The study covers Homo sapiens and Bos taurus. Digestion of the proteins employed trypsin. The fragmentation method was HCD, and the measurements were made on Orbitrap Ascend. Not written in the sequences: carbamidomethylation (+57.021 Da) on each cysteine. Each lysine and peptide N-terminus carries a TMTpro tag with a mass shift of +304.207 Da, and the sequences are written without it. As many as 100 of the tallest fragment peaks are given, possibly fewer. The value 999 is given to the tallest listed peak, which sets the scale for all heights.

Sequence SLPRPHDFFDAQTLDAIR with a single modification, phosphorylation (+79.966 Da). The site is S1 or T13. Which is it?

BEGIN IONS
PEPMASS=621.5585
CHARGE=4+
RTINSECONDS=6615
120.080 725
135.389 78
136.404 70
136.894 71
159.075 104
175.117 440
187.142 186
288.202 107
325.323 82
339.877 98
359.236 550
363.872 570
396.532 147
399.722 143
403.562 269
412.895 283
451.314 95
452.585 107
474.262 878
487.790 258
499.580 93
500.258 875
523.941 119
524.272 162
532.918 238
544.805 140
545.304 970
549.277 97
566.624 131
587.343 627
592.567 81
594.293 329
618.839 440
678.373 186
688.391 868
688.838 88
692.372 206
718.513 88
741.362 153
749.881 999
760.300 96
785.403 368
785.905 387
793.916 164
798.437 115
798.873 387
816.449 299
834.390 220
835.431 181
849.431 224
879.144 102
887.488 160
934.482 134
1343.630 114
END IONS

The modification resides on S1; written in full, S[+79.9663]LPRPHDFFDAQTLDAIR. Ion evidence (b7++ at 594.293, y6+ at 688.391 and b10++ at 798.873) fits S1, not T13.

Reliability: 0.99
Marked peaks:
749.881 → b10-H3PO4++
545.304 → b7-H3PO4++
474.262 → y4+
688.391 → y6+
120.080 → immonium F
587.343 → y5+
359.236 → y3+
175.117 → y1+
618.839 → b8-H3PO4++
798.873 → b10++
785.905 → b11-H3PO4++ isotope
785.403 → b11-H3PO4++
594.293 → b7++
816.449 → y7+
487.790 → b6-H3PO4++
532.918 → b10+++
849.431 → b12-H3PO4++
834.390 → b11++
692.372 → b9-H3PO4++
887.488 → y8+
741.362 → b9++
396.532 → b7+++
399.722 → y7-H2O++
798.437 → y7-H2O+
288.202 → y2+